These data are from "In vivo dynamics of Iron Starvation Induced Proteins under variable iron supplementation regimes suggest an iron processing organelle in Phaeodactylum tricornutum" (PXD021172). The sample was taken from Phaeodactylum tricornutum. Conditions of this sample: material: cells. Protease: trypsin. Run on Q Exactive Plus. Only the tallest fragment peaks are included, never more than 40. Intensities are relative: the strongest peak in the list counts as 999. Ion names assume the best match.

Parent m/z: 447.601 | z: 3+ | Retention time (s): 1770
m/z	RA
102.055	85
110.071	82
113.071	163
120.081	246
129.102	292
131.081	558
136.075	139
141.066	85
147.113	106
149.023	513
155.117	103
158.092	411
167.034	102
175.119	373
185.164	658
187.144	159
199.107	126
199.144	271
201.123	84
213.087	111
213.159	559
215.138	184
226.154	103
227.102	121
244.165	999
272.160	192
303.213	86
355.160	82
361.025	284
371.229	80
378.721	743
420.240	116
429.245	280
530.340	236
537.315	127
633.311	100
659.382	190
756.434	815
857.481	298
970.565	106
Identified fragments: imm(E) (102.06), a1 (131.08), y1-NH3 (158.09), y1 (175.12), internal IV-CO (185.16), internal LT-CO (187.14), internal TP (199.11), internal IV (213.16), internal LT (215.14), internal PE (227.10), a2 (244.17), b2 (272.16), y2 (303.21), internal PEQ (355.16), b3 (371.23), y6^2 (378.72), y7-H2O^2 (420.24), y7^2 (429.25), y4 (530.34), y5 (659.38), y6 (756.43), y7 (857.48), y8 (970.57)
First choice: [+57.0215]-TIVLTPEQVKR - leaning, 65%